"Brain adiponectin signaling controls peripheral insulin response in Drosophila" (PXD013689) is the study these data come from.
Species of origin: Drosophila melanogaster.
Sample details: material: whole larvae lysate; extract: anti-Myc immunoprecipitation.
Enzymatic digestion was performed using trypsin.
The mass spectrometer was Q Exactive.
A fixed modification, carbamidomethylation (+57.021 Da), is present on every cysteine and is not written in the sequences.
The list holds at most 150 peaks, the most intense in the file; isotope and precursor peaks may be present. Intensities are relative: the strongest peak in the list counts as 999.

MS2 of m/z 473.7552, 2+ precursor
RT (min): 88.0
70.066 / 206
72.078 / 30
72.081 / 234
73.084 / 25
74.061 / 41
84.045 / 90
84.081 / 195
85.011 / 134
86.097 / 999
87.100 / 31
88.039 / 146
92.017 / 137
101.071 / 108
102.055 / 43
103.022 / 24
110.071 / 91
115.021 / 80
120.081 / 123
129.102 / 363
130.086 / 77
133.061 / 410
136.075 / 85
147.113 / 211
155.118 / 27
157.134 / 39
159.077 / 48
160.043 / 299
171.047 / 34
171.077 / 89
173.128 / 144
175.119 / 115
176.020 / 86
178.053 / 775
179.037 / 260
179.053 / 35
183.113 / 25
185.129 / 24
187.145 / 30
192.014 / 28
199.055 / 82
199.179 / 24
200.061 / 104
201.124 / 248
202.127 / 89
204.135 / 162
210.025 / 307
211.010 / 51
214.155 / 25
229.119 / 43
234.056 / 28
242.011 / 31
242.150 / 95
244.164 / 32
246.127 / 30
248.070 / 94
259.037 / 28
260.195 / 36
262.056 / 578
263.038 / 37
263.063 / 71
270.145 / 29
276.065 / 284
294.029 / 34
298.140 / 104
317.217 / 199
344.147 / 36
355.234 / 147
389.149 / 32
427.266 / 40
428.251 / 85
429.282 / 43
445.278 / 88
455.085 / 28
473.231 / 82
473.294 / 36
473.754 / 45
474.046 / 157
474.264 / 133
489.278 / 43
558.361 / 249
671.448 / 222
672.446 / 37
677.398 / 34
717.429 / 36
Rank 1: DCLLQIGK 0.99
PTMs: only the fixed ones
Molecular formula: C40H71N11O13S
Precursor error: +0.5 ppm
Matched intensity: 38%
Backbone bonds with an ion: 6 of 7
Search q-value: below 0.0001
Labelled peaks: 84.045 [imm. Q-NH3] | 84.081 [imm. K-NH3] | 86.097 [imm. L/I] | 87.100 [imm. L/I M+1] | 88.039 [a1] | 101.071 [imm. Q] | 129.102 [y1-H2O] | 130.086 [y1-NH3] | 147.113 [y1] | 204.135 [y2] | 248.070 [a2] | 276.065 [b2] | 317.217 [y3] | 355.234 [internal-LLQ] | 389.149 [b3] | 427.266 [y4-H2O] | 428.251 [y4-NH3] | 445.278 [y4] | 473.754 [precursor++] | 558.361 [y5] | 671.448 [y6] | 672.446 [y6 M+1]